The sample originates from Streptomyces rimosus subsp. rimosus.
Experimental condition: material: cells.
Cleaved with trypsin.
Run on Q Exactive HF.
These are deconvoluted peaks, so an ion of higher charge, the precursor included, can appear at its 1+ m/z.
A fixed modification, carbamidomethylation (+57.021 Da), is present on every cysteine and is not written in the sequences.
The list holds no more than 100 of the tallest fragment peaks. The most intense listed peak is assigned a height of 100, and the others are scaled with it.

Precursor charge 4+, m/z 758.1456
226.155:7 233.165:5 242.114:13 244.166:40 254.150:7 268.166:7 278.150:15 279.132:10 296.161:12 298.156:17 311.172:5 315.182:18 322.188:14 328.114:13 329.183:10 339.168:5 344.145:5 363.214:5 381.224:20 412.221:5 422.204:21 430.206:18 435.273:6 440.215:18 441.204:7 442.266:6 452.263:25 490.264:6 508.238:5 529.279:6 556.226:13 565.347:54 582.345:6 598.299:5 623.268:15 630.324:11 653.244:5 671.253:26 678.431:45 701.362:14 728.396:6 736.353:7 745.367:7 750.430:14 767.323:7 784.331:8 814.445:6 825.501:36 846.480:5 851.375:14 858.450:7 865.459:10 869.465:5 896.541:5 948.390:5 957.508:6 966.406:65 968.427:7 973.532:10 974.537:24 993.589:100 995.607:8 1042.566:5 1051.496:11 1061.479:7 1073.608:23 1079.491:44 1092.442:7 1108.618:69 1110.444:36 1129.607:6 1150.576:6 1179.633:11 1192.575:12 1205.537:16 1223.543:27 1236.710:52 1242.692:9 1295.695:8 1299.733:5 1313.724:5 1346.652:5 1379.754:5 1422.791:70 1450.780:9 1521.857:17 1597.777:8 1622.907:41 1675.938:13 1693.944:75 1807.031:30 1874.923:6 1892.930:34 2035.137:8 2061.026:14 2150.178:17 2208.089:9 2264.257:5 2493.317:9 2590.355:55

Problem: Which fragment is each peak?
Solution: y2-H2O = 226.155; b3 = 242.114; y2 = 244.166; internal PPT-H2O = 278.150; internal PPT = 296.161; a4 = 311.172; internal WK = 315.182; internal LAH = 322.188; internal PDD = 328.114; b4 = 339.168; internal DDL = 344.145; y3-H2O = 363.214; y3 = 381.224; a5 = 412.221; b5-H2O = 422.204; internal WKD = 430.206; internal LLAH = 435.273; b5 = 440.215; y4 = 452.263; internal PPTPD = 508.238; internal VWKD = 529.279; internal PDDLD = 556.226; y5 = 565.347; internal PPTPDD = 623.268; internal PDDLDD = 671.253; y6 = 678.431; b8 = 767.323; y7 = 825.501; y8 = 896.541; y9 = 993.589; b11-H2O = 1092.442; y10 = 1108.618; b12-H2O = 1205.537; b12 = 1223.543; y11 = 1236.710; y23(2+) = 1295.695; y12 = 1422.791; y13 = 1521.857; y14 = 1622.907; y15-H2O = 1675.938; y15 = 1693.944; y16 = 1807.031; y18 = 2035.137; y19 = 2150.178; y22 = 2493.317; y23 = 2590.355

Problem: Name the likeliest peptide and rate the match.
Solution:
#1 SGPPTPDDLDDLLATVWKDPAFLLAHPK [secure]

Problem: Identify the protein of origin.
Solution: Major membrane protein I (mmpI2, A0ABY3YUV1), residues 323 to 350.

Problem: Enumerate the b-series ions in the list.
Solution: b3, b4, b5, b8 and b12.

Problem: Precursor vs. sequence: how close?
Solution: The m/z calculates to 758.1459, so the error is -0.4 ppm.

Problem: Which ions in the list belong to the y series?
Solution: y2, y3, y4, y5, y6, y7, y8, y9, y10, y11, y12, y13, y14, y15, y16, y18, y19, y22 and y23.